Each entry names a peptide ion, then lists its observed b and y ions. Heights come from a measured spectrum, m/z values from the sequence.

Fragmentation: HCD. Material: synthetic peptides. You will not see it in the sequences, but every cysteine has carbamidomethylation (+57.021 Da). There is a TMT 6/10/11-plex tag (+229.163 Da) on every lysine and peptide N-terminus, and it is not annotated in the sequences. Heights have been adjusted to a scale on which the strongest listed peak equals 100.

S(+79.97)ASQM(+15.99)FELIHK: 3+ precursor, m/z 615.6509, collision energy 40
257.171, 62 <y2++>
313.713, 8 <y3++>
376.276, 93 <y1+>
397.169, 6 <b1+>
434.776, 1 <y5++>
468.206, 3 <b2+>
508.311, 1 <y6++>
513.335, 100 <y2+>
555.238, 5 <b3+>
626.419, 23 <y3+>
683.296, 19 <b4+>
739.503, 10 <y4+>
830.332, 10 <b5+>
868.545, 3 <y5+>
1106.443, 1 <b7+>

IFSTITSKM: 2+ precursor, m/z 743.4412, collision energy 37
343.254, 99 <b1+>
490.323, 39 <b2+>
507.316, 25 <y2+>
577.355, 32 <b3+>
594.348, 34 <y3+>
668.916, 28 <b8++>
678.402, 62 <b4+>
695.396, 67 <y4+>
791.486, 36 <b5+>
808.480, 33 <y5+>
892.534, 27 <b6+>
909.528, 32 <y6+>
979.566, 12 <b7+>
996.560, 62 <y7+>
1143.628, 100 <y8+>

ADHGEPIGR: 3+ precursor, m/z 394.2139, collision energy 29
175.119, 15 <y1+>
221.642, 22 <y4++>
232.140, 11 <y2+>
277.150, 70 <b3++>
305.661, 61 <b4++>
345.224, 15 <y3+>
370.182, 45 <b5++>
416.234, 68 <b2+>
418.709, 5 <b6++>
442.277, 100 <y4+>
553.293, 12 <b3+>
571.320, 10 <y5+>
610.315, 11 <b4+>
628.341, 31 <y6+>
739.357, 9 <b5+>